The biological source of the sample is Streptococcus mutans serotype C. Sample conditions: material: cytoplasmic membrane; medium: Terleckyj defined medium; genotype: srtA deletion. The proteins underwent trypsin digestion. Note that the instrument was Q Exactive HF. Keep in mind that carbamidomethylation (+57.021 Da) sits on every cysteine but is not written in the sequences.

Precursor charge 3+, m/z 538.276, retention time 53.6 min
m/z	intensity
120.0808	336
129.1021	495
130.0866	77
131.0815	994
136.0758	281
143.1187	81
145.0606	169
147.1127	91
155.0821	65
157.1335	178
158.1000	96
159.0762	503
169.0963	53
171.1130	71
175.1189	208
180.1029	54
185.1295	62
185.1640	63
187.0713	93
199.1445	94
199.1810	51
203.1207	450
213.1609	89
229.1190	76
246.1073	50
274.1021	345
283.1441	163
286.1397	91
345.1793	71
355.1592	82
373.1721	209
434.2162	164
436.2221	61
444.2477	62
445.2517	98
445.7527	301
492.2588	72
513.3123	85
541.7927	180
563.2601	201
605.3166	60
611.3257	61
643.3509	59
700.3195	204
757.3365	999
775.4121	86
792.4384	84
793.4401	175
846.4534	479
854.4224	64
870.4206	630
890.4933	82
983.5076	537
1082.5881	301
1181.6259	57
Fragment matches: y1 at 175.1189; y4 at 434.2162; y5 at 563.2601; y6 at 700.3195; y7 at 757.3365; y8 at 870.4206; y9 at 983.5076; y9²⁺ at 492.2588; y10 at 1082.5881; y10²⁺ at 541.7927; y11 at 1181.6259; b2 at 159.0762; b3 at 246.1073; a2 at 131.0815; int IG-CO at 143.1187; int SG at 145.0606; int IG at 171.1130; int VL-CO at 185.1640; int GE at 187.0713; int VV at 199.1445; int VL at 213.1609; int EV at 229.1190; int SGE at 274.1021; int GEV at 286.1397; int SGEV at 373.1721
Peptide call: SASGEVVLIGHEMGAR - firm, 99%
PTMs: none; Chemical formula: C67H113N21O23S; Calculated monoisotopic mass: 1611.8039 Da; Matched intensity: 60%; From protein: Alpha/beta superfamily hydrolase (SMU_1337c, Q8DTK0); Position in protein: 67-82; Taxon: Streptococcus mutans; Stretches of unproven order: S1-A2, G4-E5, M13-A15